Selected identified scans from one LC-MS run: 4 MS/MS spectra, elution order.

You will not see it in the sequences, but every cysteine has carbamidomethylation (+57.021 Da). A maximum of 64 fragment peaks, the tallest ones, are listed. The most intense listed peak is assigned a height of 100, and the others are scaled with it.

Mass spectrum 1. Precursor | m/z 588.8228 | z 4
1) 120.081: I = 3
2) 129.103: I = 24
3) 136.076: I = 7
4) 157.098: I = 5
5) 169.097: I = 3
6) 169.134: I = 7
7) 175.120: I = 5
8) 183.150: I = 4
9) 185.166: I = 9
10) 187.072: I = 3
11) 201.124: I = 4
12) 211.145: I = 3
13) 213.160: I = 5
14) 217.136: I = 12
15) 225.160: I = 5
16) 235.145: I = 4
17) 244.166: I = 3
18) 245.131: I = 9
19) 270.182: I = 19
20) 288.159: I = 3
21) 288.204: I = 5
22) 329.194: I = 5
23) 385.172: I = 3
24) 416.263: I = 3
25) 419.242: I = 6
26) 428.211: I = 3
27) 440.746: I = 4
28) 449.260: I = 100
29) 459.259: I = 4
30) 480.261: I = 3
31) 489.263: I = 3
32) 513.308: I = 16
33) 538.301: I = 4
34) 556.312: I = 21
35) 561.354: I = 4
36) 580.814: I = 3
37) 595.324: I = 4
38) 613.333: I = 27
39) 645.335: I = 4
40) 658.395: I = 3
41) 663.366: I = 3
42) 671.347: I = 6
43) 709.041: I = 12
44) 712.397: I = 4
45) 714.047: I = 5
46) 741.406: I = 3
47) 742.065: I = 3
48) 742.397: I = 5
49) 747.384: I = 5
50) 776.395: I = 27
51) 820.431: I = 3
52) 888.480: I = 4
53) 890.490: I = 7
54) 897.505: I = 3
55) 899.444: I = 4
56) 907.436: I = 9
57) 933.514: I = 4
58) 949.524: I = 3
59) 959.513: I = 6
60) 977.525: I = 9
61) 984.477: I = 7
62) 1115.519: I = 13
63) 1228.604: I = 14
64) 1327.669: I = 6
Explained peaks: y1+ +R at 175.120; y3+ +PG at 329.194; y8+ at 897.505; y8++ at 449.260; y12++ at 671.347; y13+++ +P at 480.261; y19+++ at 709.041; y20+++ +V at 742.065; y6-NH3+ at 712.397; y8-NH3++ at 440.746; b2-NH3+ at 211.145; b7-NH3+ at 741.406; y20+++ isotope at 742.397
Candidate: KVLMATNRPDTLDPALMRPGR (90%)

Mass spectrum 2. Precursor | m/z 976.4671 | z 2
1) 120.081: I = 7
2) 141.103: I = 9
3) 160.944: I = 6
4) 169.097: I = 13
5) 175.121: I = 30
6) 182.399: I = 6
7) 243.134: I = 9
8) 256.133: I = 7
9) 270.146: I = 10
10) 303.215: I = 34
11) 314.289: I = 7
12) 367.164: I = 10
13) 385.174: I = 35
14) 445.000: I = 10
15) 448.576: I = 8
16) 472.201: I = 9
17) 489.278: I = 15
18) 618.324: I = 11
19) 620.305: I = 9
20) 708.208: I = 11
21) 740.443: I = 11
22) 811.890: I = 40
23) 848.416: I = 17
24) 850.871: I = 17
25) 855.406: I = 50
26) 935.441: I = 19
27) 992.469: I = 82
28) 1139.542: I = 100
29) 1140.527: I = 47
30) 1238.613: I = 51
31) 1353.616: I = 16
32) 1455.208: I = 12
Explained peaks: y1+ +R at 175.121; y2+ +K at 303.215; y4+ +GE at 489.278; y5+ +E at 618.324; y7+ +TE at 848.416; y8+ +S at 935.441; y9+ +G at 992.469; y10+ +F at 1139.542; y11+ +V at 1238.613; y12+ +D at 1353.616; y15++ +PAT at 811.890; y16++ +S at 855.406; b2+ +LE at 243.134; internal PA-CO at 141.103; internal PA at 169.097; internal SPA at 256.133; internal PAT at 270.146; internal ESPA at 385.174; immonium F at 120.081
Candidate: LESPATDVFGSTEEGEKR (99%)

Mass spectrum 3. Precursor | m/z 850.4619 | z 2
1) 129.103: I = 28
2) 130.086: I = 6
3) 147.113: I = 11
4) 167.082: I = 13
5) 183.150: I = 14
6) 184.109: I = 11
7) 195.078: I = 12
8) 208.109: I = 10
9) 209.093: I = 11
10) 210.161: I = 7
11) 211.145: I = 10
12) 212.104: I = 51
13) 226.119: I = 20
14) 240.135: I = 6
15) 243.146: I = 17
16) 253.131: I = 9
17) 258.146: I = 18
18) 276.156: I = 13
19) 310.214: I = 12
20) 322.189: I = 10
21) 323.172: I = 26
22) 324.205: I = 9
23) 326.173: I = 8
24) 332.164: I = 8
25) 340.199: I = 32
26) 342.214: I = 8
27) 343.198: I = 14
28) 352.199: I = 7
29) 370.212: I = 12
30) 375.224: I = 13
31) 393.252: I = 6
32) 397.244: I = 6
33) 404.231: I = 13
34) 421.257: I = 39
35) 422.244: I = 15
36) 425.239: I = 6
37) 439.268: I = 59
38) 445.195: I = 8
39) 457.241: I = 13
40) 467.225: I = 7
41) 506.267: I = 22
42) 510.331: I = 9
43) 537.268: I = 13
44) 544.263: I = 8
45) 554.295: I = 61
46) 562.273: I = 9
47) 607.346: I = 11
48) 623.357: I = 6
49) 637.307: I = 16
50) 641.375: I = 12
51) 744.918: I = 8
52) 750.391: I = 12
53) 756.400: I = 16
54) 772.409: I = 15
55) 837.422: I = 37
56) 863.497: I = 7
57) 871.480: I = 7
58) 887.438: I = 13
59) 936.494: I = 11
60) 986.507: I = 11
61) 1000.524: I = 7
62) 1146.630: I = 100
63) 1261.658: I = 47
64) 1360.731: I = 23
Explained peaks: y1+ +K at 147.113; y2+ +E at 276.156; y3+ +V at 375.224; y4+ +M at 506.267; y5+ +M at 637.307; y6+ +L at 750.391; y7+ +S at 837.422; y8+ +V at 936.494; y10+ +PL at 1146.630; y11+ +D at 1261.658; y12+ +V at 1360.731; y13++ +K at 744.918; b2+ +PN at 212.104; b3+ +K at 340.199; b4+ +V at 439.268; b5+ +D at 554.295; b8+ +PLV at 863.497; y1-H2O+ at 129.103; y1-NH3+ at 130.086; y2-H2O+ at 258.146; b2-NH3+ at 195.078; b3-H2O+ at 322.189; b3-NH3+ at 323.172; b4-H2O+ at 421.257; b4-NH3+ at 422.244; b5-NH3+ at 537.268; a2+ at 184.109; internal PL-CO at 183.150; internal PL at 211.145; internal NK at 243.146; internal PLV at 310.214; internal DPL at 326.173; internal SLM at 332.164; internal NKV at 342.214; internal KVD at 343.198; internal PLVS at 397.244; internal VDPL at 425.239; internal NKVD at 457.241; internal PLVSL at 510.331; internal PLVSLM at 641.375
Candidate: PNKVDPLVSLMMVEK (98%)

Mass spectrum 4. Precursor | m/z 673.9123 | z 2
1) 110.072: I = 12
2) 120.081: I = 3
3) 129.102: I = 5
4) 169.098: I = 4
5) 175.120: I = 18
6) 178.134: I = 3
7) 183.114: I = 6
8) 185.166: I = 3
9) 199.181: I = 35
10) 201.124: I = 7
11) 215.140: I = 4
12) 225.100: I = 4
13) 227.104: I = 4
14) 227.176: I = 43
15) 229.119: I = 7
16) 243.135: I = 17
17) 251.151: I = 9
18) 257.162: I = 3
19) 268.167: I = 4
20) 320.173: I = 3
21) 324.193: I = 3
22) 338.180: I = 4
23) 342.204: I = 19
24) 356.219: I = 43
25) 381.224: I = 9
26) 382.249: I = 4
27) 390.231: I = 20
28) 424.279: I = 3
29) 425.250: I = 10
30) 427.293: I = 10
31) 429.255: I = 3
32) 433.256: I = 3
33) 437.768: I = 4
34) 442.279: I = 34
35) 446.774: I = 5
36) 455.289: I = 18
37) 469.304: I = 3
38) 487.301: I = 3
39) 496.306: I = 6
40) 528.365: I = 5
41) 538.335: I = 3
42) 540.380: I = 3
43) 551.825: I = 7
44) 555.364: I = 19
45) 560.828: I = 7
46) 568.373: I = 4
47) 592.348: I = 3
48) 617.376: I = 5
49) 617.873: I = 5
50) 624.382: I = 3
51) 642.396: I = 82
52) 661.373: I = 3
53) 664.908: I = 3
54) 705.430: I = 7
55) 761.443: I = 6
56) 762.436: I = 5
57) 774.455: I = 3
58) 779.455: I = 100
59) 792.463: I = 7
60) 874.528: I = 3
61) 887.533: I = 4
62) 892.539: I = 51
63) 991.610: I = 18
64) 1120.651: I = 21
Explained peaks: y1+ +R at 175.120; y4+ +PAV at 442.279; y5+ +L at 555.364; y6+ +S at 642.396; y7+ +H at 779.455; y7++ at 390.231; y8+ +L at 892.539; y8++ at 446.774; y9+ +V at 991.610; y9++ at 496.306; y10+ +E at 1120.651; y10++ at 560.828; y11++ +L at 617.376; b2+ +IL at 227.176; b3+ +E at 356.219; b4+ +V at 455.289; b5+ +L at 568.373; b6+ +H at 705.430; b7+ +S at 792.463; y2-NH3+ at 257.162; y4-NH3+ at 425.250; y5-NH3+ at 538.335; y6-H2O+ at 624.382; y7-H2O+ at 761.443; y7-H2O++ at 381.224; y8-H2O+ at 874.528; y8-H2O++ at 437.768; y9-H2O++ at 487.301; y10-H2O++ at 551.825; b7-H2O+ at 774.455; b8-H2O+ at 887.533; a2+ at 199.181; a4+ at 427.293; a5+ at 540.380; prec-H2O++ at 664.908; internal PA at 169.098; internal SL-H2O at 183.114; internal SL at 201.124; internal LE-CO at 215.140; internal HS at 225.100; internal EV at 229.119; internal LE at 243.135; internal LH at 251.151; internal PAV at 268.167; internal LEV-H2O at 324.193; internal LEV at 342.204; immonium H at 110.072; y11++ isotope at 617.873
Candidate: ILEVLHSLPAVR (99%)

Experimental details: Species sampled: Homo sapiens. Fragmentation = HCD.